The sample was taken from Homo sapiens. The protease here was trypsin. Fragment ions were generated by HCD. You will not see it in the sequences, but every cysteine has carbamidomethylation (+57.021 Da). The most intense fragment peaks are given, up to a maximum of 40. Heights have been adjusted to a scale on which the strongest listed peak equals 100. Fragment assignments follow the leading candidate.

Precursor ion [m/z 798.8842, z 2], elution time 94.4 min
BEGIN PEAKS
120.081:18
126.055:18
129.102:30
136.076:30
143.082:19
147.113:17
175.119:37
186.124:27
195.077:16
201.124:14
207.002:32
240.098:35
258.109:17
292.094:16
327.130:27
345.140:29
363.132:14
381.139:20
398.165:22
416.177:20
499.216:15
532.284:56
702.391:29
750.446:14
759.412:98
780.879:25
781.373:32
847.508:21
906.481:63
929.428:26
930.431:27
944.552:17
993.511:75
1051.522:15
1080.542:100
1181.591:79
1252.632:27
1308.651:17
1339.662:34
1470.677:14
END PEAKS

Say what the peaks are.
m/z 120.08: F immonium
m/z 143.08: a1
m/z 175.12: y1
m/z 240.10: b2-H2O
m/z 258.11: b2
m/z 327.13: b3-H2O
m/z 345.14: b3
m/z 398.17: b4-H2O
m/z 416.18: b4
m/z 499.22: b5-H2O
m/z 532.28: y6
m/z 702.39: y8
m/z 759.41: y9
m/z 906.48: y10
m/z 993.51: y11
m/z 1080.54: y12
m/z 1181.59: y13
m/z 1252.63: y14
m/z 1339.66: y15

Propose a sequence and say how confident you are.
[Acetyl]-QSSATSSFGGLGGGSVR
Conf.: 0.99
Competing matches: none close